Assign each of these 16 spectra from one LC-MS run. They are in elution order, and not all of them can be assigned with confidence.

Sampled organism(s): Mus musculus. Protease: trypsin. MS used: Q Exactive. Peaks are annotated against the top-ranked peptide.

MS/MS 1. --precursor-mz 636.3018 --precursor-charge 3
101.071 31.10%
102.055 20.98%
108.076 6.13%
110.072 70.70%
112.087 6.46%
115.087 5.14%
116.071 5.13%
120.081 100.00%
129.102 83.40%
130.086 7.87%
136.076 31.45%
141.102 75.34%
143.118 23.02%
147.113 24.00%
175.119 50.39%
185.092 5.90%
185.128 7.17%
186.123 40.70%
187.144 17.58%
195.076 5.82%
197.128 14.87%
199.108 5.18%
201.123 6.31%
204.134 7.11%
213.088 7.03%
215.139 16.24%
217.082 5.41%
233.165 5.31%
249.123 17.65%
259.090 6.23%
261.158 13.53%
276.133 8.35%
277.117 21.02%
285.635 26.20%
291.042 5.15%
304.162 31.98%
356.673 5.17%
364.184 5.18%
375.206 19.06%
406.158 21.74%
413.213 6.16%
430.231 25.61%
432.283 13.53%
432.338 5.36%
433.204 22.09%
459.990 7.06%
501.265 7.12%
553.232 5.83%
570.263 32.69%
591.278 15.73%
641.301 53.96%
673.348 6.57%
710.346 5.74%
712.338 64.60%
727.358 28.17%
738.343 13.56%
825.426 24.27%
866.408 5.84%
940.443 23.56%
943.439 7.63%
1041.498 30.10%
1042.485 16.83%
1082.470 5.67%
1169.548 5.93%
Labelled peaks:
Imm-F: 120.081
Imm-H: 110.072
y6+: 712.338
y5+: 641.301
y1+: 175.119
b1+: 186.123
y4+: 570.263
y2+: 304.162
Imm-Q: 101.071
y9+: 1041.498
y4++: 285.635
y7+: 825.426
y8+: 940.443
y3+: 433.204
internal FEE: 406.158
y4-NH3++: 277.117
Imm-E: 102.055
b4+: 591.278
b5+: 738.343
internal FQ: 276.133
internal LA: 185.128
Imm-R-NH3: 112.087
y7++: 413.213
y10+: 1169.548
b6+: 866.408
y4-NH3+: 553.232
a5+: 710.346
b8+: 1082.470
internal TD: 217.082
y6++: 356.673
Candidates, best first:
* (cam)-KFEEFQTDLAAHEER	65%

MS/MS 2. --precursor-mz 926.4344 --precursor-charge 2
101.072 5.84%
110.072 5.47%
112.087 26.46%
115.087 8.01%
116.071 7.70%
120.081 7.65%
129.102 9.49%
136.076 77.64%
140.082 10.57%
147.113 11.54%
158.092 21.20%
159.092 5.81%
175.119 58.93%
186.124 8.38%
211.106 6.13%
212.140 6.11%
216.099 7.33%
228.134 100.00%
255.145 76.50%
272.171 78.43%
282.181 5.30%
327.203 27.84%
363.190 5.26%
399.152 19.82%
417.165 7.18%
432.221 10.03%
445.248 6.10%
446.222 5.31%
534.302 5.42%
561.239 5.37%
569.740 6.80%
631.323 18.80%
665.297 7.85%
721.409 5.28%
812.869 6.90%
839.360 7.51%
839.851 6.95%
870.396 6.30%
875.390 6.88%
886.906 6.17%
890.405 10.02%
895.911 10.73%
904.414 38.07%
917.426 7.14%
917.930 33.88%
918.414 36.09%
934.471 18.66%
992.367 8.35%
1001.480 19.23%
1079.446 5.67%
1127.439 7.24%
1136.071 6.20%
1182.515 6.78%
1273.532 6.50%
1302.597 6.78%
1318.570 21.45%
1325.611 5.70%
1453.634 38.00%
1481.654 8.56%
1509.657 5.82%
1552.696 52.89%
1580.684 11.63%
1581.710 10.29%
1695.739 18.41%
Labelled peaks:
b2+: 228.134
y2+: 272.171
Imm-Y: 136.076
y2-NH3+: 255.145
y1+: 175.119
a14+: 1552.696
precursor-NH3++: 917.930
b3+: 327.203
Imm-R-NH3: 112.087
b12+: 1318.570
y1-NH3+: 158.092
y5-NH3+: 631.323
y9+: 934.471
b14+: 1580.684
y8++: 432.221
internal TGG: 216.099
precursor-H2O++: 917.426
y14++: 812.869
y11-NH3+: 1182.515
b2-NH3+: 211.106
y4+: 534.302
Candidates, best first:
* INVYYNEATGGNYVPR, carrying a sodium ion in place of a proton (+21.982 Da) at an undetermined site	90%

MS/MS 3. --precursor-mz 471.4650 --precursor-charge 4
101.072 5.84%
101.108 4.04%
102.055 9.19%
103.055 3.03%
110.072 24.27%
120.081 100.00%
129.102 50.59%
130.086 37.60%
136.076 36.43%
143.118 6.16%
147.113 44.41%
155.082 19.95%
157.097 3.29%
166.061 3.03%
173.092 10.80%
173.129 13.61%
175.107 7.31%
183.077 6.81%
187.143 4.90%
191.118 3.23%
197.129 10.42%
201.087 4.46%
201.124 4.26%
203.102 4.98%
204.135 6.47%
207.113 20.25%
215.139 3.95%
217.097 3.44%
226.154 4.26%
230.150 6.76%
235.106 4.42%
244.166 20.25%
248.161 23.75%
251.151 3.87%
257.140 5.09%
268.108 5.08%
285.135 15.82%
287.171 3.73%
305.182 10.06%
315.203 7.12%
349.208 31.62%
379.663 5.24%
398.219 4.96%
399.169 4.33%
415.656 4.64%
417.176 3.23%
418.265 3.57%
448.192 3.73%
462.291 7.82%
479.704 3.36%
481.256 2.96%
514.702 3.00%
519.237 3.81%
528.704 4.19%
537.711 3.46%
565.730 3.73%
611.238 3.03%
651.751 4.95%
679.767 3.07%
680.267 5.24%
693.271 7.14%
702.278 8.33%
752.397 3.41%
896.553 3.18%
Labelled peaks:
Imm-F: 120.081
y1-H2O+: 129.102
y1+: 147.113
y1-NH3+: 130.086
y3+: 349.208
y2+: 248.161
internal FS-CO: 207.113
internal SL-CO: 173.129
a2+: 173.092
internal TI-H2O: 197.129
a1+: 102.055
b13-H2O++: 702.278
y4+: 462.291
y3++: 175.107
b2-H2O+: 183.077
y2-H2O+: 230.150
internal TT: 203.102
b12-H2O++: 651.751
internal TI-CO: 187.143
b2+: 201.087
internal FS: 235.106
internal SL: 201.124
Imm-K: 101.108
internal TI: 215.139
b10-H2O++: 565.730
b9-NH3++: 537.711
internal FS-H2O: 217.097
b8-H2O++: 479.704
b4-H2O+: 417.176
Candidates, best first:
* EAFSLFDKDGDGTITTK plus a potassium ion in place of a proton (+37.956 Da), site not determined	40%

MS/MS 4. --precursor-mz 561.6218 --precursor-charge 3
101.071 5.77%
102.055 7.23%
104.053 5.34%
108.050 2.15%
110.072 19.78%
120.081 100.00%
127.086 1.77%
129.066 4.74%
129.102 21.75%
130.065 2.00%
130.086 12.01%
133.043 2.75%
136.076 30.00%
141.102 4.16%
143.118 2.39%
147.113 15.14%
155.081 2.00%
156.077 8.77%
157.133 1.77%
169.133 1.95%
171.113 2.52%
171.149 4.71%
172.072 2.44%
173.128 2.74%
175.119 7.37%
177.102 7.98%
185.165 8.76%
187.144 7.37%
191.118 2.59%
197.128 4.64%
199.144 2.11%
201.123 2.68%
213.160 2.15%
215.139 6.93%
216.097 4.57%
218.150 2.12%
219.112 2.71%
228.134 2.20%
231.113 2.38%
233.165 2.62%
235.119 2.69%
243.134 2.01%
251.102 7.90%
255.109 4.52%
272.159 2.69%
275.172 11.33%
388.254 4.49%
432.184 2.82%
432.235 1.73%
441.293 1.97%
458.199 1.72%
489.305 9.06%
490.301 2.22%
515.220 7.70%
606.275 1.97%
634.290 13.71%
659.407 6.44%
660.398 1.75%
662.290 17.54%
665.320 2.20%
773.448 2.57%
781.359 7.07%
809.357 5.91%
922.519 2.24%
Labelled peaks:
Imm-F: 120.081
y1-H2O+: 129.102
b5+: 662.290
y1+: 147.113
a5+: 634.290
y1-NH3+: 130.086
y3+: 275.172
y5+: 489.305
b2-H2O++: 156.077
b4+: 515.220
internal LT-CO: 187.144
Imm-E: 102.055
a6+: 781.359
internal LT: 215.139
y7+: 659.407
b6+: 809.357
internal GA-CO: 101.071
internal GA: 129.066
internal LT-H2O: 197.128
internal TN: 216.097
y4+: 388.254
internal GLT: 272.159
y2-NH3+: 201.123
y8+: 773.448
internal GL: 171.113
internal NG: 172.072
internal GL-CO: 143.118
y2+: 218.150
b3+: 458.199
Candidates, best first:
* (cam)-DREGFFTNGLTLGAK	70%

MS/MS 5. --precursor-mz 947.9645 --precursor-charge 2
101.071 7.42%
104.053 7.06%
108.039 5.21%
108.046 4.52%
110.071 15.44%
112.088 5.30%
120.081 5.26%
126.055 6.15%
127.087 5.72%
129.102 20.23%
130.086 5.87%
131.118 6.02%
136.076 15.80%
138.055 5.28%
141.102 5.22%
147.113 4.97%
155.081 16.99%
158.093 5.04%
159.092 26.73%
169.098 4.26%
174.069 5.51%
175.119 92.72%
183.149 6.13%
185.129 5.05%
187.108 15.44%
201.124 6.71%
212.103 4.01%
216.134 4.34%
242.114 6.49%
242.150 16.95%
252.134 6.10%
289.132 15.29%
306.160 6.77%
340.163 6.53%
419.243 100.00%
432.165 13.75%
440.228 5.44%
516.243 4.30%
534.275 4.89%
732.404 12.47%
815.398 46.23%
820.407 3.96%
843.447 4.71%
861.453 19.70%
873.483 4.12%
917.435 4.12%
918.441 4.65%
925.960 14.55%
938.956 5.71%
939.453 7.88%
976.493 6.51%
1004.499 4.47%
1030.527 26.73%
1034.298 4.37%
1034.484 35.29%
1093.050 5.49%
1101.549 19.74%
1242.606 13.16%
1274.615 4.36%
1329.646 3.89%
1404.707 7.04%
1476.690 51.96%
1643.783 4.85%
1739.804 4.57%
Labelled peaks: none
Candidates, best first: unassigned

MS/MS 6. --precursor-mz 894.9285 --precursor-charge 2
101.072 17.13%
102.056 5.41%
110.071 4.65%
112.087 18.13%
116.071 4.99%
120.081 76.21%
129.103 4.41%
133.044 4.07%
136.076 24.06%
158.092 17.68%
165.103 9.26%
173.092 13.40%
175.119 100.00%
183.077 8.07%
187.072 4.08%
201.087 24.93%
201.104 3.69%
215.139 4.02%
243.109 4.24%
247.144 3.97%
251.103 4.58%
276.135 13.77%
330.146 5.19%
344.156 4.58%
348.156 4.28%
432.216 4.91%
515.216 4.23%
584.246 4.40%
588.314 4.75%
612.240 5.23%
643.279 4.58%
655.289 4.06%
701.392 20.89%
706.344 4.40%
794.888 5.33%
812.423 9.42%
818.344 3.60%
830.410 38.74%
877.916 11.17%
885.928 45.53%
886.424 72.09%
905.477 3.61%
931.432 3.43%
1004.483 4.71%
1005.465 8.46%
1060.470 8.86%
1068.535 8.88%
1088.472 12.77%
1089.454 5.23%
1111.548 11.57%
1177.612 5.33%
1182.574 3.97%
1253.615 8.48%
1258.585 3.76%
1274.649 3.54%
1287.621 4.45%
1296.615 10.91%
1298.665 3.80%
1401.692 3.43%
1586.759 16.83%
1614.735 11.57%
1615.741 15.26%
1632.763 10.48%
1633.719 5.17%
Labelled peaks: none
Candidates, best first: unknown

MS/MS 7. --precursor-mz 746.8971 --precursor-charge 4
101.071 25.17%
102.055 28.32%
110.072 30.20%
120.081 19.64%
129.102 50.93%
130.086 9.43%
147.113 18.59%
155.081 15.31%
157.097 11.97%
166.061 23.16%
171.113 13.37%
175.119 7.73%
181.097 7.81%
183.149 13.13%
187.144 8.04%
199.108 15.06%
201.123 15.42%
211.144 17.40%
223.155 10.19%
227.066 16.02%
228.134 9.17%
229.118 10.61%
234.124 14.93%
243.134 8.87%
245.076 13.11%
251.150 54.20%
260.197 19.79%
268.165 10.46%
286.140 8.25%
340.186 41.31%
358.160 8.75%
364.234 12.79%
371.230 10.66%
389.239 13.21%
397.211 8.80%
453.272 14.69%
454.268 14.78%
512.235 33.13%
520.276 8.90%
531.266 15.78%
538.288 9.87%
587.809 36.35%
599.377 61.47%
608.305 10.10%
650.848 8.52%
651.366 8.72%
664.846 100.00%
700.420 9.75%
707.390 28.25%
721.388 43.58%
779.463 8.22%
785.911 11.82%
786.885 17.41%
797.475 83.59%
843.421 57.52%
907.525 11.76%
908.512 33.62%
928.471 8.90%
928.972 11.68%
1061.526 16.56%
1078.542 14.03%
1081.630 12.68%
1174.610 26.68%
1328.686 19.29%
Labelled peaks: none
Candidates, best first: unidentified

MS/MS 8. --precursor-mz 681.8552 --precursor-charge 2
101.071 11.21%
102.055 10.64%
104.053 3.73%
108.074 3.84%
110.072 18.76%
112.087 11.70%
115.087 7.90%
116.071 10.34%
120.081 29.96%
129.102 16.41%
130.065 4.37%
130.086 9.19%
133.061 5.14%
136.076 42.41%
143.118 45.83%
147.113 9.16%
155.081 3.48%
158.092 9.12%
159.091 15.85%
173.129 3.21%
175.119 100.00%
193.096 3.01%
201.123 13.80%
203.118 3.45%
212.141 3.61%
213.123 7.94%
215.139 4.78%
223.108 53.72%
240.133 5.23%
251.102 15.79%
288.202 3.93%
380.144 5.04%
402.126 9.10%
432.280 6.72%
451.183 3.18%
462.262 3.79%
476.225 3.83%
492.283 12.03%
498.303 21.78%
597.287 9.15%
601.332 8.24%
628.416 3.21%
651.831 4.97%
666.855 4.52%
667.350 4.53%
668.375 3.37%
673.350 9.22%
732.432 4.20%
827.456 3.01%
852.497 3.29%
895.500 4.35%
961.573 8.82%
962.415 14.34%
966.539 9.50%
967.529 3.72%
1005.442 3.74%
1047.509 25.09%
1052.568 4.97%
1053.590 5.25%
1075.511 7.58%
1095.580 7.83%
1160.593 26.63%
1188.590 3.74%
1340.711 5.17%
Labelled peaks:
y1+: 175.119
a2+: 223.108
Imm-Y: 136.076
a10+: 1160.593
a9+: 1047.509
y4-NH3+: 498.303
b2+: 251.102
b8+: 962.415
Imm-R-NH3: 112.087
y1-NH3+: 158.092
b3+: 402.126
y8+: 961.573
y9-NH3+: 1095.580
b9+: 1075.511
y2+: 288.202
b10+: 1188.590
y5+: 628.416
Candidates, best first:
* SYEAYVLNIIR + a sodium ion in place of a proton (+21.982 Da) (site open)	90%

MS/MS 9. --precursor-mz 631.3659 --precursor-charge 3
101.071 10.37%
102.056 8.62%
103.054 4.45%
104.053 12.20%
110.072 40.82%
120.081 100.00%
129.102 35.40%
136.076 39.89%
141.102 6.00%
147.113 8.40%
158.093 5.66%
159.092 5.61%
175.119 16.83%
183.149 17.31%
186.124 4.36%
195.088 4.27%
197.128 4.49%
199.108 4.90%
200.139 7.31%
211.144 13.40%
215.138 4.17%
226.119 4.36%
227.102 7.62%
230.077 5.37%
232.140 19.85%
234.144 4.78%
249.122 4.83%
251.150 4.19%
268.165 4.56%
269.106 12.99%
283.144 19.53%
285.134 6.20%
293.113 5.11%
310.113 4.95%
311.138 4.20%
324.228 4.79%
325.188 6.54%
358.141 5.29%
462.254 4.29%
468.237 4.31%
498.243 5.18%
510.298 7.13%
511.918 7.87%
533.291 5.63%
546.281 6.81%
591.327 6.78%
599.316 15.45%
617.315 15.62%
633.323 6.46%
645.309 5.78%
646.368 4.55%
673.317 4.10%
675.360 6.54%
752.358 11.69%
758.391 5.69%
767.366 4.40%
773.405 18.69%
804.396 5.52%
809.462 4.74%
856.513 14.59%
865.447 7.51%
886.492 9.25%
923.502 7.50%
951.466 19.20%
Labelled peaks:
y1-H2O+: 129.102
b6+: 599.316
y8+: 856.513
Imm-E: 102.056
y1+: 147.113
b9+: 923.502
y5+: 533.291
b8+: 809.462
y6+: 646.368
b1+: 186.124
y4+: 462.254
Candidates, best first:
* (cam)-KEGGLGPLNIPLLADVTK	35%

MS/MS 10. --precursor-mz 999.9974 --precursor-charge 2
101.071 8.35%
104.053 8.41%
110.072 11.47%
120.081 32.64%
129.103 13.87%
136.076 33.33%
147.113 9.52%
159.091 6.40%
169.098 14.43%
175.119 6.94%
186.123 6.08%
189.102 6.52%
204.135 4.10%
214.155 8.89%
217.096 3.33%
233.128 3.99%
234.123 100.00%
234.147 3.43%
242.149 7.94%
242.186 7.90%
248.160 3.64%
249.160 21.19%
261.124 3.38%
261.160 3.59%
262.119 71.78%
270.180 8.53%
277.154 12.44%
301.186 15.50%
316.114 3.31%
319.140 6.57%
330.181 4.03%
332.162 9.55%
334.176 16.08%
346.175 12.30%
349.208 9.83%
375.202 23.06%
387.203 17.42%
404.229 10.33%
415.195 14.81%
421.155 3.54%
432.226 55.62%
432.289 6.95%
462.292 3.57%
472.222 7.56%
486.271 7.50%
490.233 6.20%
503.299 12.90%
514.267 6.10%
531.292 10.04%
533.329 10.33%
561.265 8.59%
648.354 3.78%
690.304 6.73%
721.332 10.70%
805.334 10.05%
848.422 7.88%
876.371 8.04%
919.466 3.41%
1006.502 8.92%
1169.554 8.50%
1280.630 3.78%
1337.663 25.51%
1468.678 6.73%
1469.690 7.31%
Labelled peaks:
a2+: 234.123
b2+: 262.119
b4+: 432.226
Imm-Y: 136.076
Imm-F: 120.081
y13+: 1337.663
b3+: 375.202
internal PA: 169.098
y1-H2O+: 129.103
a5+: 503.299
y5+: 533.329
a4+: 404.229
b5+: 531.292
y3+: 349.208
internal PAY: 332.162
y1+: 147.113
y10+: 1006.502
internal PAYSAA: 561.265
internal LGV: 270.180
y11+: 1169.554
Imm-M: 104.053
y6+: 648.354
y2+: 248.160
internal FL: 261.160
y4+: 462.292
y9+: 919.466
internal AED: 316.114
Candidates, best first:
* (cam)-GFLGVMPAYSAAEDALTTK	70%

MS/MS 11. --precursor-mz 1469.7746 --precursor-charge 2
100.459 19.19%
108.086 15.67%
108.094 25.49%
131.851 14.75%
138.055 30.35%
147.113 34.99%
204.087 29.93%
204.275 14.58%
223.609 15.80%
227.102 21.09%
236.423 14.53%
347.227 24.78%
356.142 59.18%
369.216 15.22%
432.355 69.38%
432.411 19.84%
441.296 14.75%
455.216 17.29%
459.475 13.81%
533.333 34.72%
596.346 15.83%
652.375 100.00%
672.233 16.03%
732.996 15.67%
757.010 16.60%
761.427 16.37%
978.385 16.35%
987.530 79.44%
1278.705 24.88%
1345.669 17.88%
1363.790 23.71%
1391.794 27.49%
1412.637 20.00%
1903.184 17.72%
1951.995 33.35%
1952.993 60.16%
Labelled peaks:
b5+: 652.375
y9+: 987.530
b17+ 13C: 1952.993
internal PEE: 356.142
y1+: 147.113
y5+: 533.333
b17+: 1951.995
b12+: 1391.794
b11+: 1278.705
y3+: 347.227
a12+: 1363.790
y7+: 761.427
Candidates, best first:
* (cam)-RPLIDQVVQTALSETQDPEEVSVTVK	35%

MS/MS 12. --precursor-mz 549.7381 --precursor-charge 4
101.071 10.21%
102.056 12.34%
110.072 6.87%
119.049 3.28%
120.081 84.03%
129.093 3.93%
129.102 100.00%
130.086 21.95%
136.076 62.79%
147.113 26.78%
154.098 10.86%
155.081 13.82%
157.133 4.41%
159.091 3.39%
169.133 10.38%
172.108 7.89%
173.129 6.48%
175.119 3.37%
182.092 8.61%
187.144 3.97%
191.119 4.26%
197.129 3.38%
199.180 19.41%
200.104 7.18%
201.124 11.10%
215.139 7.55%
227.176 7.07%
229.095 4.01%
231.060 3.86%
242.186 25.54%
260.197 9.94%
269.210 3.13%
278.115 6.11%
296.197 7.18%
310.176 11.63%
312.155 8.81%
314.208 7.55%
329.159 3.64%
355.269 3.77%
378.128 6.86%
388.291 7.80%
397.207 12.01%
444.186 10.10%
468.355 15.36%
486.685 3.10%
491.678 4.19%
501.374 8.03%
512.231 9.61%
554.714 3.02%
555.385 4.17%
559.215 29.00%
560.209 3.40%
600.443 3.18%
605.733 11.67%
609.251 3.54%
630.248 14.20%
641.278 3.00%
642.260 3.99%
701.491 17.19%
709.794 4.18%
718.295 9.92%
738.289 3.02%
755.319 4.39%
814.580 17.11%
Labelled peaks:
y1-H2O+: 129.102
Imm-F: 120.081
Imm-Y: 136.076
b5-H2O+: 559.215
y1+: 147.113
y1-NH3+: 130.086
b6-H2O+: 630.248
Imm-E: 102.056
y3+: 397.207
y2+: 310.176
a1+: 101.071
b4-H2O+: 444.186
y12++: 718.295
y4+: 512.231
b2-H2O+: 182.092
a2+: 172.108
internal TL: 215.139
b2+: 200.104
internal FDD: 378.128
y6+: 755.319
internal TL-CO: 187.144
internal DD: 231.060
b3-H2O+: 329.159
y10-H2O++: 609.251
internal TL-H2O: 197.129
y6-NH3+: 738.289
y5+: 641.278
Candidates, best first:
* QAFDDAIAELDTLNEDSYK and a calcium ion in place of two protons (+37.947 Da), position not fixed by the fragments	40%

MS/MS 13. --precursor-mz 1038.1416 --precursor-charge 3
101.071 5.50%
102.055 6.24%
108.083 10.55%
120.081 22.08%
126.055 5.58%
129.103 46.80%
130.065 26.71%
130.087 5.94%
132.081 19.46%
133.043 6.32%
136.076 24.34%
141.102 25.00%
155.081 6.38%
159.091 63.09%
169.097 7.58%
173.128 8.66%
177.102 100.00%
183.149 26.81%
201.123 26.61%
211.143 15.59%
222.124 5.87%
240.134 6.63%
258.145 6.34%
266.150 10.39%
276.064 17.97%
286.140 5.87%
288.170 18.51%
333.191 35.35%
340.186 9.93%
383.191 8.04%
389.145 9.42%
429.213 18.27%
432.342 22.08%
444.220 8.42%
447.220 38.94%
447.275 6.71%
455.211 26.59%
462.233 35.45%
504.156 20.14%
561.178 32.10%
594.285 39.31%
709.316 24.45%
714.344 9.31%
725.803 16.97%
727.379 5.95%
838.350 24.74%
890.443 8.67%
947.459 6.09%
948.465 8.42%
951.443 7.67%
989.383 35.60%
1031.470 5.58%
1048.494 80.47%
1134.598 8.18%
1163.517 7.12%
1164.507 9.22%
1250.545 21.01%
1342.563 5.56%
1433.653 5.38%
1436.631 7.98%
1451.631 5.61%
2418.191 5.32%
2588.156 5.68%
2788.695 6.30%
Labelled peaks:
a1+: 177.102
y9+: 1048.494
Imm-W: 159.091
y1-H2O+: 129.103
y5+: 594.285
y4+: 447.220
b3+: 462.233
b2+: 333.191
internal PL-CO: 183.149
internal DPLE: 455.211
internal PA-CO: 141.102
y7+: 838.350
y6+: 709.316
Imm-Y: 136.076
Imm-F: 120.081
y11+: 1250.545
internal PMC(cam)D: 504.156
y4-H2O+: 429.213
internal C(cam)D: 276.064
b12++: 725.803
internal PL: 211.143
internal PPA: 266.150
internal PLE: 340.186
internal C(cam)DI: 389.145
b7+: 890.443
b3-H2O+: 444.220
y12+: 1436.631
y8+: 951.443
internal PA: 169.097
y10+: 1163.517
internal GP: 155.081
y2-H2O+: 258.145
Imm-C(cam): 133.043
Imm-E: 102.055
b8+: 947.459
b6+: 727.379
y1-NH3+: 130.087
y9-NH3+: 1031.470
Candidates, best first:
* (cam)-FKEPPAYGPMC(cam)DILWSDPLEDFGNEK	75%

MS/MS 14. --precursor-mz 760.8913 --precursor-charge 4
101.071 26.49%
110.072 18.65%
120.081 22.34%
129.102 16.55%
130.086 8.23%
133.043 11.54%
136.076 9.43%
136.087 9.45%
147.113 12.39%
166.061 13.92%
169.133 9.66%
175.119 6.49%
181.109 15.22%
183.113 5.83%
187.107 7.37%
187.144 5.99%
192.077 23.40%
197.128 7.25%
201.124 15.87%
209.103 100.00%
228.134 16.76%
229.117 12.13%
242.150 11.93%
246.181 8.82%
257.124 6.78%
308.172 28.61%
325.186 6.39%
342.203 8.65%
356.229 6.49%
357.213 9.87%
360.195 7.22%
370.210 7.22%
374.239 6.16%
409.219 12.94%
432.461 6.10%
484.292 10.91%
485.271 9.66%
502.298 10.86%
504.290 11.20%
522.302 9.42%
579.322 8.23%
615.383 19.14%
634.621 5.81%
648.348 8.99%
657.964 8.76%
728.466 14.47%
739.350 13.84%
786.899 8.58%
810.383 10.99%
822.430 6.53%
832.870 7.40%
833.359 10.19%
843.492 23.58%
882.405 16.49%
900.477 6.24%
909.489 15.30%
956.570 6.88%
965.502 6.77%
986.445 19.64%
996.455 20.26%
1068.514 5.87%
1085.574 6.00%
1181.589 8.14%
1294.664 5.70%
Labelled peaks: none
Candidates, best first: unknown

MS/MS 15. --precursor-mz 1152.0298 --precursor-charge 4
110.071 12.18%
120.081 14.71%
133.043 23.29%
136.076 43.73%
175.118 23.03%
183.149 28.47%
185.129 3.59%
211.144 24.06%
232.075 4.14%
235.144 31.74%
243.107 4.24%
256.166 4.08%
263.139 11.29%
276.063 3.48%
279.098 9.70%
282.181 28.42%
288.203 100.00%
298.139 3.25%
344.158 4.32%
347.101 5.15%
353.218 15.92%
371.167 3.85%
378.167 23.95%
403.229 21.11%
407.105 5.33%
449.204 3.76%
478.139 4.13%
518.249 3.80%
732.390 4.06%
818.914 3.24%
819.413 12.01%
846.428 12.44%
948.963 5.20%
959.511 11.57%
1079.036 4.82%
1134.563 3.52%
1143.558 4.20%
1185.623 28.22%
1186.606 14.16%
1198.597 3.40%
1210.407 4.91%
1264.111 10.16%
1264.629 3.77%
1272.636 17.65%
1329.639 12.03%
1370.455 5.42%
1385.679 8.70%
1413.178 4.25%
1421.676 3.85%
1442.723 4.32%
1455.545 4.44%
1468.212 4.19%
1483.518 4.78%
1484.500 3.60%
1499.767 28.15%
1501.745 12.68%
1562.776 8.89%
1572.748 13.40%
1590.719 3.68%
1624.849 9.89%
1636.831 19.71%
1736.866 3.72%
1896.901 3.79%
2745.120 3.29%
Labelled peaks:
y2+: 288.203
Imm-Y: 136.076
a2+: 235.144
internal LP-CO: 183.149
internal PLA: 282.181
y10+: 1185.623
y14+: 1499.767
internal LP: 211.144
b3+: 378.167
Imm-C(cam): 133.043
y1+: 175.118
y3+: 403.229
y15+: 1636.831
y11+: 1272.636
internal PLAA: 353.218
Imm-F: 120.081
y7+: 846.428
Imm-H: 110.071
y8+: 959.511
b2+: 263.139
internal YD: 279.098
y24++: 1385.679
b11+: 1370.455
internal DAC(cam): 347.101
b10+: 1210.407
b12+: 1483.518
y13+: 1442.723
internal NQ: 243.107
internal AC(cam): 232.075
internal DAC(cam)M: 478.139
internal LAA: 256.166
y6+: 732.390
internal NQQ: 371.167
y4+: 518.249
b4+: 449.204
internal LA: 185.129
internal DC(cam): 276.063
y15++: 818.914
Candidates, best first:
* VYDAC(cam)MDAFDC(cam)LPLAALMNQQFLC(cam)VHGGLSPEINTLDDIR, carrying a sodium ion in place of a proton (+21.982 Da) at an undetermined site	40%

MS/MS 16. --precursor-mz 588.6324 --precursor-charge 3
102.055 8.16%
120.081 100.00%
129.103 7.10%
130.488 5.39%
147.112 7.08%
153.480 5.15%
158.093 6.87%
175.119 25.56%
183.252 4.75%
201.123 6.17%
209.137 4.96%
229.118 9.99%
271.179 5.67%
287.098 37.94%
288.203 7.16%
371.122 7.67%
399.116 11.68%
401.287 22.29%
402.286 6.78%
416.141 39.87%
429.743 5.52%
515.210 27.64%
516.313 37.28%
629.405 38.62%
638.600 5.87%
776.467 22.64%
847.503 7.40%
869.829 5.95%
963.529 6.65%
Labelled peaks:
Imm-F: 120.081
b3+: 416.141
b2+: 287.098
y4+: 516.313
b4+: 515.210
y1+: 175.119
y6+: 776.467
y3+: 401.287
b3-NH3+: 399.116
internal EV: 229.118
Imm-E: 102.055
y7+: 847.503
y2+: 288.203
y1-NH3+: 158.093
internal SL: 201.123
y2-NH3+: 271.179
Candidates, best first:
* (cam)-NDEVSSLDAFLDLIR	75%